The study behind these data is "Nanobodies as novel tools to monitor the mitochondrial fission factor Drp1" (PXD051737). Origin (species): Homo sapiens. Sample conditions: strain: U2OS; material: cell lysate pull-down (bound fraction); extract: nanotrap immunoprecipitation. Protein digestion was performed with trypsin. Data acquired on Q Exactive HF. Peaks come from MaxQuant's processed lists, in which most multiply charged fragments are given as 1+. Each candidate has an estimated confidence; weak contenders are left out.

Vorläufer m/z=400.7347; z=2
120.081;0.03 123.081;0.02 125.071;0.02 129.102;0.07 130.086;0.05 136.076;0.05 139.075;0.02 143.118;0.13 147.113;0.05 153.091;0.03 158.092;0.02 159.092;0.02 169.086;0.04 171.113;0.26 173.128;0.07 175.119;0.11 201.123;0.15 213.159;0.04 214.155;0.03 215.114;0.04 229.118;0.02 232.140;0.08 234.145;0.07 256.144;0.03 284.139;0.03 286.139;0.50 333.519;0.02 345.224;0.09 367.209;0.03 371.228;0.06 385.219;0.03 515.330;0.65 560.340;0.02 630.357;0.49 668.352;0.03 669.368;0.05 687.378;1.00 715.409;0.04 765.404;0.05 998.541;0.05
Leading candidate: LGDLGLGR
How sure: firm
Also possible: n/a
Chemical formula: C34H61N11O11
Monoisotopic mass: 799.4552 Da
Precursor neutral mass: 799.455 Da
Stretches of unproven order: L4-G5
Marked peaks: y7 = 687.378; y5 = 515.330; b3 = 286.139; y6 = 630.357; b2 = 171.113; int DL-CO = 201.123; a2 = 143.118; y1 = 175.119; y3 = 345.224; y2 = 232.140; y7-H2O = 669.368; y2-NH3 = 215.114; y4-NH3 = 385.219; y1-NH3 = 158.092; int DL = 229.118